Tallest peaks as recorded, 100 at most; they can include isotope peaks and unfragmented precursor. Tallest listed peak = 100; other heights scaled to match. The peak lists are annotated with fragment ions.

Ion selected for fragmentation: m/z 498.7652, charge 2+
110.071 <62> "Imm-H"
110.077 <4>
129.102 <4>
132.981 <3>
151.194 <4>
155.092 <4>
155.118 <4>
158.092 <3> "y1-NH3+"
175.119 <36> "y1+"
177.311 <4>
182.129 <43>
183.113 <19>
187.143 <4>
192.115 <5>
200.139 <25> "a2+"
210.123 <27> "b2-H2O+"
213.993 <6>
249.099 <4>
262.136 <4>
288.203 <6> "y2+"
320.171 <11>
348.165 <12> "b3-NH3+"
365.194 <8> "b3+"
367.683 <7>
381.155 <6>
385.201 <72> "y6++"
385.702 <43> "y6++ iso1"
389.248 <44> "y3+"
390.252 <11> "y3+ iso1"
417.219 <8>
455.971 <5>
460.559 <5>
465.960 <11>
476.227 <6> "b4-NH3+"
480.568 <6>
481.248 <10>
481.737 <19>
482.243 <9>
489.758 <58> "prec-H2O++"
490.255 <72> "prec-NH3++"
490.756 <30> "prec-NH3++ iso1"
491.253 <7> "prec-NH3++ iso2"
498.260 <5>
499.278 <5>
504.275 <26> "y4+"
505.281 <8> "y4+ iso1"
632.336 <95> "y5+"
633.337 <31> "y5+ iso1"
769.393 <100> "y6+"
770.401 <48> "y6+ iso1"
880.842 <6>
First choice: QVHQDTLR
Certainty: 99%
Elemental formula: C41H69N15O14 | Calculated monoisotopic mass: 995.5148 Da | Precursor mass error: +1.0 ppm | Bonds covered: 6 of 7 | Observed mass: 995.516 Da | Order taken from the database: Q1-V2

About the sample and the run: In terms of species, the sample is from Homo sapiens. Fragmentation: HCD.